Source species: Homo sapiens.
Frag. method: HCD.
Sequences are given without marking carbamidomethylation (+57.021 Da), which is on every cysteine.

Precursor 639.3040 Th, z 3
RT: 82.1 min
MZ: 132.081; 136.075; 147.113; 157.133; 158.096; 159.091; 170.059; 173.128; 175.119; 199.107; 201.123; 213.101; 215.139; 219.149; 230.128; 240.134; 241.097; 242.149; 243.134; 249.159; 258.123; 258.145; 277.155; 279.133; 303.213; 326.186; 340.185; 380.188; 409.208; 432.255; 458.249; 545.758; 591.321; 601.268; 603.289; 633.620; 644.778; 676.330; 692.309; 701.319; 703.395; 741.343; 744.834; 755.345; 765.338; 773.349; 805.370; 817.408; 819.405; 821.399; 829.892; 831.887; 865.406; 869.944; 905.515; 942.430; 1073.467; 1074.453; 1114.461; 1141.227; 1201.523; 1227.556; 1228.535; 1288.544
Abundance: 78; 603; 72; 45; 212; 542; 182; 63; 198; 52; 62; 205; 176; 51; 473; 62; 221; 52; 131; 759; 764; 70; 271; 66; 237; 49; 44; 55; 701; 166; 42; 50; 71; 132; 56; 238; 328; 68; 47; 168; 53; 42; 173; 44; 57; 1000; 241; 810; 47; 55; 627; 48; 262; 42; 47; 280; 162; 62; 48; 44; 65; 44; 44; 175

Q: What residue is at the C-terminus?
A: That is arginine (R).

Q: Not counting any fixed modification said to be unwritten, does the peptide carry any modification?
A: No modification to report.

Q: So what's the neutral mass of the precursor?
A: In daltons, 1914.890, from (m/z − 1.00728) × 3.

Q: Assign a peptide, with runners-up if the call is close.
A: WAIGSISGAMHEEDEKR, 99%

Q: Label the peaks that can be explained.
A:
175.119 y1+ +R
303.213 y2+ +K
432.255 y3+ +E
676.330 y5+ +ED
805.370 y6+ +E
942.430 y7+ +H
1073.467 y8+ +M
1201.523 y10+ +GA
601.268 y10++
1288.544 y11+ +S
644.778 y11++
701.319 y12++ +I
744.834 y13++ +S
773.349 y14++ +G
829.892 y15++ +I
865.406 y16++ +A
258.123 b2+ +WA
158.096 y1-NH3+
692.309 y12-H2O++
230.128 a2+
633.620 p-NH3+++
173.128 int. SI-CO
201.123 int. SI
240.134 int. EK-H2O
242.149 int. AIG
258.145 int. EK
159.091 immonium W

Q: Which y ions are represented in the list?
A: y1, y2, y3, y5, y6, y7, y8, y10, y11, y12, y13, y14, y15 and y16.

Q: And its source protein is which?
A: Exportin-1 (XPO1, O14980), residues 499 to 515.

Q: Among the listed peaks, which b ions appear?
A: b2.